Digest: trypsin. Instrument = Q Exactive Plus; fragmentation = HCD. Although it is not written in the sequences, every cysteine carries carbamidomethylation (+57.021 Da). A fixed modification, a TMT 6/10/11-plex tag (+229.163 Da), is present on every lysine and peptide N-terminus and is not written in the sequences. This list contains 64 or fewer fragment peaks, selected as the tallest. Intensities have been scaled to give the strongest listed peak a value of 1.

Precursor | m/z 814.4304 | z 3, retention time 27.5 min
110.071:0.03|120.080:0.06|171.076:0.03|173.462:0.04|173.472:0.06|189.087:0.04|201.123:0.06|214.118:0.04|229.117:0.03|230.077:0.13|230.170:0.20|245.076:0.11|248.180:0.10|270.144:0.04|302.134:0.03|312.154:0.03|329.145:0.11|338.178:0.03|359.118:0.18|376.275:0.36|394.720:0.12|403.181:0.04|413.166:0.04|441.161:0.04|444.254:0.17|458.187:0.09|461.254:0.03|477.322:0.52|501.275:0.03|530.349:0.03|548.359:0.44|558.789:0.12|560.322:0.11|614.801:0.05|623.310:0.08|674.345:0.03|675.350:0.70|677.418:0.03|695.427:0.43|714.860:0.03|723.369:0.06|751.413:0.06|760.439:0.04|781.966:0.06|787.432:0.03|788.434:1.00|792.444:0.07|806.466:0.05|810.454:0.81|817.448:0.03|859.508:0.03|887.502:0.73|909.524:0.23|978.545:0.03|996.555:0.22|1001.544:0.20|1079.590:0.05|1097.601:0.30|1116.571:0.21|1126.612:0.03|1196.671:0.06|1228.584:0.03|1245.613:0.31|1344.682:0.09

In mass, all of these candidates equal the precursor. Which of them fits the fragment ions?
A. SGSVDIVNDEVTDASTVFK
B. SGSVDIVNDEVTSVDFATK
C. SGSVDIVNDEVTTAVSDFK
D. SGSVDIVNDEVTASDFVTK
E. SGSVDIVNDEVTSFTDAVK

B, namely SGSVDIVNDEVTSVDFATK.

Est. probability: 99%
Identified fragments: imm F at 120.080; internal TS-H2O at 171.076; internal TS at 189.087; internal VT at 201.123; internal VN at 214.118; internal DI at 229.117; internal ND at 230.077; cleaved tag at 230.170; internal DE at 245.076; internal SVD at 302.134; internal VND at 329.145; internal NDE at 359.118; y1 at 376.275; internal TSVD at 403.181; internal VNDE at 458.187; b3 at 461.254; y2 at 477.322; y3-H2O at 530.349; y3 at 548.359; b4 at 560.322; b5 at 675.350; y4-H2O at 677.418; y4 at 695.427; a6 at 760.439; b6 at 788.434; y5-H2O at 792.444; y5 at 810.454; a7 at 859.508; b7 at 887.502; y6 at 909.524; y7-H2O at 978.545; y7 at 996.555; b8 at 1001.544; y8-H2O at 1079.590; y8 at 1097.601; b9 at 1116.571; y9 at 1196.671; b10-NH3 at 1228.584; b10 at 1245.613; b11 at 1344.682